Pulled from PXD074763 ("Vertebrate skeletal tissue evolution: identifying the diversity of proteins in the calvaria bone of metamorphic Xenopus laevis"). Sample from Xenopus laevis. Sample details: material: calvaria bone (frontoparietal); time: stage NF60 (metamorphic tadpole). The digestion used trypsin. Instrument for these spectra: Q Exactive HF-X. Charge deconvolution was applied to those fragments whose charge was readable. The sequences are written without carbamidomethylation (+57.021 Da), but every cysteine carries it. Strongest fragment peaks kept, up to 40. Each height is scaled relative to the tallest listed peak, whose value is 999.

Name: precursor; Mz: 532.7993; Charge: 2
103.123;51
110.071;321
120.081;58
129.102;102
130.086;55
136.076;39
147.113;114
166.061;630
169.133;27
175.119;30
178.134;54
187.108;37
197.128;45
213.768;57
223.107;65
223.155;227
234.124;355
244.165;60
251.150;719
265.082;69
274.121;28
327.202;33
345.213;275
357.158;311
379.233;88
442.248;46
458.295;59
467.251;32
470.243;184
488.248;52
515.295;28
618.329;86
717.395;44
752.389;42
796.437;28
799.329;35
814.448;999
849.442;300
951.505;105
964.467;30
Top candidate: IHPVCLPTK
Certainty: 0.99
Alternatives: none found
Modified residues: only the fixed ones; Formula: C48H81N13O12S; Precursor error: -0.7 ppm; Bond coverage: 7 of 8; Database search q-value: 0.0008; Termini: one end was not made by the enzyme; Order not shown by the fragments: P7-T8
Assigned peaks: 147.113: y1; 345.213: y3; 458.295: y4; 618.329: y5; 717.395: y6; 814.448: y7; 951.505: y8; 251.150: b2; 129.102: y1-H2O; 130.086: y1-NH3; 327.202: y3-H2O; 796.437: y7-H2O; 467.251: y8-H2O²⁺; 223.155: a2; 169.133: PV-CO internal; 197.128: PV internal; 274.121: CL internal; 357.158: PVC internal; 470.243: PVCL internal; 110.071: imm H